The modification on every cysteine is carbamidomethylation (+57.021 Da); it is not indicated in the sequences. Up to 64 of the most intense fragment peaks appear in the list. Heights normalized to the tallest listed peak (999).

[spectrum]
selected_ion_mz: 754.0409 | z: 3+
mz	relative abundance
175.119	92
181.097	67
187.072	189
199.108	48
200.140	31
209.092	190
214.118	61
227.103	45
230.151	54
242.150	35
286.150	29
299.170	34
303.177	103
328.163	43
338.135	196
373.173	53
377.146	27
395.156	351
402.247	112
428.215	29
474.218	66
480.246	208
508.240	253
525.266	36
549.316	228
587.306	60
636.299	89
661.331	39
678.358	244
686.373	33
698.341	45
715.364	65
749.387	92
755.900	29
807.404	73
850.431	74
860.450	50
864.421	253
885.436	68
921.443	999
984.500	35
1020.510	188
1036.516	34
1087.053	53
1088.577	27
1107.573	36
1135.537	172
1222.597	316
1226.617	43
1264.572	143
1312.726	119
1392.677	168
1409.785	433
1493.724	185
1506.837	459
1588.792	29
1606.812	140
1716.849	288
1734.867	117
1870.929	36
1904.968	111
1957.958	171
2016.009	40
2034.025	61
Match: EPEGLQLTKEDVGGEEFVQR (near certain, 99%)
Mass error: -0.5 ppm
Share of listed intensity explained: 76%
Bonds covered: 17 of 19
Protein match: Phosphatidylethanolamine-binding protein (BJF96_g6221, A0A2J8FCZ7)
Protein's organism: Verticillium dahliae
Observed mass: 2259.101 Da
Fragment matches:
y1 175.119
internal EG 187.072
a2 199.108
b2-H2O 209.092
internal VGG 214.118
b2 227.103
internal TK 230.151
internal LQ 242.150
y2-NH3 286.150
internal GLQ 299.170
y2 303.177
b3-H2O 338.135
internal KED 373.173
b4-H2O 395.156
y3 402.247
internal EGLQ 428.215
internal TKED 474.218
b5-H2O 508.240
internal PEGLQ 525.266
y4 549.316
b6-H2O 636.299
y5-NH3 661.331
y5 678.358
b7-H2O 749.387
y6 807.404
b8-H2O 850.431
y7 864.421
y8 921.443
y9 1020.510
b10-H2O 1107.573
y10 1135.537
b11-H2O 1222.597
y11 1264.572
y12 1392.677
y13 1493.724
y14-H2O 1588.792
y14 1606.812
y15-H2O 1716.849
y15 1734.867
y17 1904.968
b18 1957.958
y18-H2O 2016.009
y18 2034.025

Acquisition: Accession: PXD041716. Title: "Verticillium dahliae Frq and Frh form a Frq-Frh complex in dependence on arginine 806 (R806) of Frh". The sample analysed here came from Verticillium dahliae JR2. Peptides were produced with trypsin as the protease. Mass spectrometer used: Q Exactive HF. Where isotope peaks gave a fragment's charge, it was converted to its singly charged m/z.